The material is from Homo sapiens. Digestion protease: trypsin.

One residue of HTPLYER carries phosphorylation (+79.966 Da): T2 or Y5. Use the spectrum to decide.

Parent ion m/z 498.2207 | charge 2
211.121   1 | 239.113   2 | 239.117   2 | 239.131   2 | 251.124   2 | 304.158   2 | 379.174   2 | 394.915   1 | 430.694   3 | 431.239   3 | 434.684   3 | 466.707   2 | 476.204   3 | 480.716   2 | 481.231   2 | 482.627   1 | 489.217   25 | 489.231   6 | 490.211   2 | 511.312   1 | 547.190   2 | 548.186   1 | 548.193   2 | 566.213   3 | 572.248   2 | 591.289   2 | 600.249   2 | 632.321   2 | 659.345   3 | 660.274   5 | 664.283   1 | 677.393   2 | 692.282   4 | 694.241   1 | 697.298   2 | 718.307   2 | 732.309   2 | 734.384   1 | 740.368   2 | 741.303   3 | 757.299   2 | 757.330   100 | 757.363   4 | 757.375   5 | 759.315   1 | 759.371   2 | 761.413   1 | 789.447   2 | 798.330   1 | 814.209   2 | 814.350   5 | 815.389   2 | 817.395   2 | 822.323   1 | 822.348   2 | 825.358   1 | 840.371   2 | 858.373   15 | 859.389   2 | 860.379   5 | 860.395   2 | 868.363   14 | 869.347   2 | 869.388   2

So it is Y5: HTPLY[+79.9663]ER. Putting the modification on Y5 matches y5++ at 379.174, y4+ at 660.274 and y5+ at 757.330; putting it on T2 does not.

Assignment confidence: 99%
Peak assignments:
  304.158 y2+
  547.190 y3+
  660.274 y4+
  757.330 y5+
  379.174 y5++
  858.373 y6+
  239.113 b2+
  692.282 b5+
  840.371 y6-H2O+
  431.239 b4-H2O+
  211.121 a2+
  664.283 a5+
  489.217 precursor-H2O++